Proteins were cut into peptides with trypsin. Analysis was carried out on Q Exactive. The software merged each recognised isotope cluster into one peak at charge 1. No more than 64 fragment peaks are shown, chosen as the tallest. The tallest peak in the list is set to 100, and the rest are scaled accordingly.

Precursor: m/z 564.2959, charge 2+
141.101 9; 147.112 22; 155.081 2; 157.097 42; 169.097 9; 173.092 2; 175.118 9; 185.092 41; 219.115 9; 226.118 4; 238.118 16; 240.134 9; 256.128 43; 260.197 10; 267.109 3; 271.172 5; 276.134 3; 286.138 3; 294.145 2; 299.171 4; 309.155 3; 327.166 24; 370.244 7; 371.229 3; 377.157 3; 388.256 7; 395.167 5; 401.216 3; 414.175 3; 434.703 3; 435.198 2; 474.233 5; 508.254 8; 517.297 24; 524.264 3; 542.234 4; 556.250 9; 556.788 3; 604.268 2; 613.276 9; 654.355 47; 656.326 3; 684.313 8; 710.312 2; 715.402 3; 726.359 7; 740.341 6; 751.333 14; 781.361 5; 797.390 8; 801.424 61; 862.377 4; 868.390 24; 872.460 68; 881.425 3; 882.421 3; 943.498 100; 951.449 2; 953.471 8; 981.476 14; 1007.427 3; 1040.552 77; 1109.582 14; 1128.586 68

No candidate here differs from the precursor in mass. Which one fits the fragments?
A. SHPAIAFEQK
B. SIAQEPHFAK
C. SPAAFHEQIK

C - SPAAFHEQIK. Matched b and y ions: 3 for A, 3 for B and 18 for C.

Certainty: 0.99
Matched peaks:
- 943.498: y8
- 1040.552: y9
- 872.460: y7
- 801.424: y6
- 654.355: y5
- 256.128: b3
- 157.097: a2
- 185.092: b2
- 517.297: y4
- 327.166: b4
- 868.390: b8
- 147.112: y1
- 238.118: b3-H2O
- 981.476: b9
- 260.197: y2
- 240.134: int PAA
- 141.101: int PA-CO
- 169.097: int PA
- 508.254: int HEQI
- 388.256: y3
- 370.244: y3-H2O
- 740.341: b7
- 395.167: int HEQ
- 474.233: b5
- 542.234: int FHEQ
- 299.171: a4
- 434.703: b8(2+)
- 524.264: int PAAFH
- 377.157: int HEQ-H2O
- 371.229: y3-NH3
- 401.216: y6(2+)
- 414.175: int FHE
- 309.155: b4-H2O
- 267.109: int HE